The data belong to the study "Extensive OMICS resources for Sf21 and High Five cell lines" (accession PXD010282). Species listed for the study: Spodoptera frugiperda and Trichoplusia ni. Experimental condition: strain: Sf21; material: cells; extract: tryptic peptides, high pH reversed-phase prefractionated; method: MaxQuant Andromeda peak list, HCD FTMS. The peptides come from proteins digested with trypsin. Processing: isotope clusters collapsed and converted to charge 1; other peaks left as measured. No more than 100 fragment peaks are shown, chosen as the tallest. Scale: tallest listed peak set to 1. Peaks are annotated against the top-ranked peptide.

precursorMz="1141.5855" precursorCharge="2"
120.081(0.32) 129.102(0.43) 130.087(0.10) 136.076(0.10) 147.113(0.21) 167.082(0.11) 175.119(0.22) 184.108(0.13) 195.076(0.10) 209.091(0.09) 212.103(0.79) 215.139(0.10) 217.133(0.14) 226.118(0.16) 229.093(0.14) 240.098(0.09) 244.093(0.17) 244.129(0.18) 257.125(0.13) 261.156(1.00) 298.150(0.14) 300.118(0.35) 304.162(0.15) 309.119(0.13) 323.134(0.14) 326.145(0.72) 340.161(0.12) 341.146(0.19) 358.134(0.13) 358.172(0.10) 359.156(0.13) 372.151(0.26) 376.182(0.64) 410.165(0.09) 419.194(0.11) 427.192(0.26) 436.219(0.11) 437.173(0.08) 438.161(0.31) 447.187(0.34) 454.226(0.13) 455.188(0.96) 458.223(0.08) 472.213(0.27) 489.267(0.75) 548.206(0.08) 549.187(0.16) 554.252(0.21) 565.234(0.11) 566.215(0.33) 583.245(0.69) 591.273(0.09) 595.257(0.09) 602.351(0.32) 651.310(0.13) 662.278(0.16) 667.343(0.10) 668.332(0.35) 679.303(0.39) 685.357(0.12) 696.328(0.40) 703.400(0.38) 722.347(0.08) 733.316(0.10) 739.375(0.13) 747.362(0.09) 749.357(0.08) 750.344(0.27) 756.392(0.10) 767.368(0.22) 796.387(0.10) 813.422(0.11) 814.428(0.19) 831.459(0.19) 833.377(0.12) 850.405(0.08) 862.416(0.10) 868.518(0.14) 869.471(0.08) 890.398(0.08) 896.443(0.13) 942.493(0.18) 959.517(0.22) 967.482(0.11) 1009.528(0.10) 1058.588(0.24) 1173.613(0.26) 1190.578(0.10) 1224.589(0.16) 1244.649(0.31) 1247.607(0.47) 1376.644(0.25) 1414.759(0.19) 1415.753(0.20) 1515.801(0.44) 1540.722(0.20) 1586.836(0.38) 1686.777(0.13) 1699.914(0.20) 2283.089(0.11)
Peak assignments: y1 +K = 147.113, y2 +N = 261.156, y3 +D = 376.182, y4 +I = 489.267, y5 +I = 602.351, y6 +T = 703.400, y7 +Q = 831.459, y8 +Q = 959.517, y9 +V = 1058.588, y10 +D = 1173.613, y11 +A = 1244.649, y13 +GL = 1414.759, y14 +T = 1515.801, y15 +A = 1586.836, y16 +L = 1699.914, b2 +PN = 212.103, b3 +N = 326.145, b4 +E = 455.188, b5 +Q = 583.245, b6 +L = 696.328, b7 +A = 767.368, b12 = 1224.589, y1-H2O = 129.102, y1-NH3 = 130.087, y2-NH3 = 244.129, y3-H2O = 358.172, y3-NH3 = 359.156, y7-NH3 = 814.428, y8-NH3 = 942.493, b2-NH3 = 195.076, b3-NH3 = 309.119, b4-H2O = 437.173, b4-NH3 = 438.161, b5-H2O = 565.234, b5-NH3 = 566.215, b6-NH3 = 679.303, b7-H2O = 749.357, b7-NH3 = 750.344, b8-H2O = 850.405, a2 = 184.108, a3 = 298.150, a4 = 427.192, a6 = 668.332, a7 = 739.375, int(TI) = 215.139, int(NN) = 229.093, int(NE) = 244.093, int(QQ) = 257.125, int(NNE) = 358.134, int(NEQ) = 372.151, y13 13C = 1415.753
Assignment: PNNEQLATGLADVQQTIIDNK
ID confidence: very strong, 99%
Elemental formula: C96H160N28O36
Theoretical neutral mass: 2281.1550 Da
Precursor error: +0.6 ppm
Precursor neutral mass: 2281.156 Da